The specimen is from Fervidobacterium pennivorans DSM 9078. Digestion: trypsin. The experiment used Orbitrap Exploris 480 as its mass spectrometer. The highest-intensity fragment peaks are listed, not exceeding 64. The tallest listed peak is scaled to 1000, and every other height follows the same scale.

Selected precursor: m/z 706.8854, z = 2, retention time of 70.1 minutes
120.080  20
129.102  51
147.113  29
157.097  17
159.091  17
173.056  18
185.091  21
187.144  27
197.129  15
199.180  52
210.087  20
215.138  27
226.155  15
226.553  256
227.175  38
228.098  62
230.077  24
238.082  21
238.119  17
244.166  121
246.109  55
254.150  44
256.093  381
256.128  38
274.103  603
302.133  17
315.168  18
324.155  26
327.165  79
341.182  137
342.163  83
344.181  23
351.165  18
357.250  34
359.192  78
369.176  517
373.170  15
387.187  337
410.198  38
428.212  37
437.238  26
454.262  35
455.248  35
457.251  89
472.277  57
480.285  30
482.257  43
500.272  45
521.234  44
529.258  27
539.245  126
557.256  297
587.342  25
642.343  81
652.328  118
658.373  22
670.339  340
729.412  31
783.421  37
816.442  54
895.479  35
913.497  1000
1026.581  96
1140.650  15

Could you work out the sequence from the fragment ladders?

The precursor appears at m/z 706.8854 with charge 2+; its neutral mass is 1411.756 Da.

y series, reading in from the C-terminus, initial value water plus a proton (19.018):
y1 147.113: +128.095 = K
y2 244.166: +97.053 = P
y3 357.250: +113.084 = L/I
y5 587.342: +230.092 = a gap consistent with E + T, or M + V
y6 658.373: +71.031 = A
y7 729.412: +71.039 = A
y8 816.442: +87.030 = S
y9 913.497: +97.055 = P
y10 1026.581: +113.084 = L/I
Going from the last y ion to the whole peptide (MH+): 386.18 = a gap, left open

The b ladder begins at 1.007 (a proton) and is read from the N-terminus:
b2 173.056: +172.049 = a gap consistent with D + G
b3 274.103: +101.047 = T
b4 387.187: +113.084 = L/I
b5 500.272: +113.085 = L/I

Sequence with mass gaps: [172.049]TLLPSAA[230.092]LPK. Each L may be isoleucine.

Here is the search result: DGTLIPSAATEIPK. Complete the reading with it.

DG accounts for the 172.049 gap (calc. 172.048).
TE accounts for the 230.092 gap (calc. 230.090).
Its calculated mass is 1411.756 Da, and the precursor gives 1411.756.

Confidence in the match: very strong
Annotation: 147.11 is y1; 244.17 is y2; 357.25 is y3; 587.34 is y5; 658.37 is y6; 729.41 is y7; 816.44 is y8; 913.50 is y9; 457.25 is y9++; 1026.58 is y10; 173.06 is b2; 274.10 is b3; 387.19 is b4; 500.27 is b5; 129.10 is y1-H2O; 226.16 is y2-H2O; 895.48 is y9-H2O; 256.09 is b3-H2O; 369.18 is b4-H2O; 482.26 is b5-H2O; 246.11 is a3; 359.19 is a4; 472.28 is a5; 157.10 is int(PS-CO); 185.09 is int(PS); 187.14 is int(TL-CO); 197.13 is int(TL-H2O); 199.18 is int(LI-CO); 215.14 is int(TL); 227.18 is int(LI); 238.12 is int(PSA-H2O); 256.13 is int(PSA); 302.13 is int(ATE); 327.17 is int(PSAA); 344.18 is int(TEI); 373.17 is int(AATE); 428.21 is int(PSAAT); 557.26 is int(PSAATE)